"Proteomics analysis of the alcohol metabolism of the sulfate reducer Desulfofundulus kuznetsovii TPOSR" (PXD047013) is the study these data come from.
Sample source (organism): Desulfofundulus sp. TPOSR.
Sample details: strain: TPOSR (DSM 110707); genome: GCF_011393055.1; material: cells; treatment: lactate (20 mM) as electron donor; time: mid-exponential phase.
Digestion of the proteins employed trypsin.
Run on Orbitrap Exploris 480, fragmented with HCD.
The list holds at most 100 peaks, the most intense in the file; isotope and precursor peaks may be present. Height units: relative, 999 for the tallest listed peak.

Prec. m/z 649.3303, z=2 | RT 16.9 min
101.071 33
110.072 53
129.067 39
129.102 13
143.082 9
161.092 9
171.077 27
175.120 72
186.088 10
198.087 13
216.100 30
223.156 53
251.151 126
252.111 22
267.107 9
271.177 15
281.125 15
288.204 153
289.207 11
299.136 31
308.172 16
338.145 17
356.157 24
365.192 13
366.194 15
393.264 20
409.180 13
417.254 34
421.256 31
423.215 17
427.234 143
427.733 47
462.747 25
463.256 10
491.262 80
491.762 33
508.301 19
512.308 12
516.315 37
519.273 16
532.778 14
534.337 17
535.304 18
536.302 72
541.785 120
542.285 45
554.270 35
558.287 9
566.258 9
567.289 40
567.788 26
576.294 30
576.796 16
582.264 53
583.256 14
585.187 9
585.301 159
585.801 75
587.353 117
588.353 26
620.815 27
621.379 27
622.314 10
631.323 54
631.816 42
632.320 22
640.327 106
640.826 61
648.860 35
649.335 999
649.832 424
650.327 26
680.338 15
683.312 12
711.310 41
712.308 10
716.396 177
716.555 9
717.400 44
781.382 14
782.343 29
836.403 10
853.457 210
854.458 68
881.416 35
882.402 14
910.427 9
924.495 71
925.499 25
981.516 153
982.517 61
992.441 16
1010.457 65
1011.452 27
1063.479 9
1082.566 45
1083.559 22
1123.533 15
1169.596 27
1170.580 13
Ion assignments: y1 at 175.120; y2 at 288.204; y3 at 417.254; y4 at 516.315; y5 at 587.353; y6 at 716.396; y7 at 853.457; y7++ at 427.234; y8 at 924.495; y8++ at 462.747; y9 at 981.516; y9++ at 491.262; y10 at 1082.566; y10++ at 541.785; y11 at 1169.596; y11++ at 585.301; y12++ at 620.815; b2 at 129.067; b3 at 216.100; b7 at 582.264; b8 at 711.310; b8++ at 356.157; b9 at 782.343; b10 at 881.416; b11 at 1010.457; b12 at 1123.533; y2-NH3 at 271.177; y10-H2O++ at 532.778; y11-H2O++ at 576.294; b3-H2O at 198.087; b4-H2O at 299.136; b11-H2O at 992.441; a2 at 101.071; a7 at 554.270; a8 at 683.312; parent-H2O++ at 640.327; parent++ at 649.335; int AHE at 338.145; Imm-H at 110.072; y2 isotope at 289.207; y7++ isotope at 427.733; y9++ isotope at 491.762; y10++ isotope at 542.285; y11-H2O++ isotope at 576.796; y11++ isotope at 585.801; y5 isotope at 588.353; parent-H2O++ isotope at 640.826; parent++ isotope at 649.832; parent++ 2nd isotope at 650.327; b8 isotope at 712.308; y6 isotope at 717.400; y7 isotope at 854.458; y8 isotope at 925.499; y9 isotope at 982.517; b11 isotope at 1011.452
Ranking: {"GASTGAHEAVELR": "99%"}
PTMs: none
Elemental formula: C53H88N18O20
Calculated monoisotopic mass: 1296.6422 Da
Backbone bonds with an ion: 12 of 12
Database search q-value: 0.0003
Precursor neutral mass: 1296.646 Da
Peptide ends: one end was not made by the enzyme
Residues whose order the peaks leave open: none